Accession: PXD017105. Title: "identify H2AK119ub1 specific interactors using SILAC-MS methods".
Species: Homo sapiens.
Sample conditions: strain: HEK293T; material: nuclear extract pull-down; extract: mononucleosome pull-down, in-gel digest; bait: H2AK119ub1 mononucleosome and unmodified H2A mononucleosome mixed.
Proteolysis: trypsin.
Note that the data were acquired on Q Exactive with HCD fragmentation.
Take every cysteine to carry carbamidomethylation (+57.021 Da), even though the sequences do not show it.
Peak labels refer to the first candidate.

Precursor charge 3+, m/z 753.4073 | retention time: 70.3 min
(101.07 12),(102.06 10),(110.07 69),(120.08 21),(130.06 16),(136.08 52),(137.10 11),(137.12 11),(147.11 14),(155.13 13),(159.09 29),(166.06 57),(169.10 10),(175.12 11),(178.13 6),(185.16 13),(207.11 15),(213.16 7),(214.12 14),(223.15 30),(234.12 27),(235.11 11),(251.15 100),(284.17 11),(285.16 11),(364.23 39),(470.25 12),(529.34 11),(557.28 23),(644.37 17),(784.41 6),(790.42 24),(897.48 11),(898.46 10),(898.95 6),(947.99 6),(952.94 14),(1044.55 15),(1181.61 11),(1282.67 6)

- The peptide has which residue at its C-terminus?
  It is lysine (K).

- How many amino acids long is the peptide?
  Its length is 19 residues.

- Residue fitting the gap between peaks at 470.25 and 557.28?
  The gap comes to 87.03. The residue that fits is serine (S), residue mass 87.03.

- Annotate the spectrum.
  155.13 = y1; 284.17 = y2; 470.25 = y3; 557.28 = y4; 784.41 = y6; 897.48 = y7; 1044.55 = y8; 1181.61 = y9; 1282.67 = y10; 790.42 = y13(2+); 898.46 = y15(2+); 947.99 = y16(2+); 251.15 = b2; 364.23 = b3; 137.12 = y1-H2O; 223.15 = a2; 185.16 = internal LV-CO; 213.16 = internal LV; 101.07 = Imm-Q; 102.06 = Imm-E; 110.07 = Imm-H; 120.08 = Imm-F; 159.09 = Imm-W

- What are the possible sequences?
  IHLVSEPSITHFLQVSWEK(+8.01)
Probability: 99%
Not ruled out: none close

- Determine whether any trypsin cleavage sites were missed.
  Count: 0.

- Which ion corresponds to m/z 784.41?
  The m/z 784.41 peak is y6, meaning the last 6 residues (QVSWEK), charge 1+.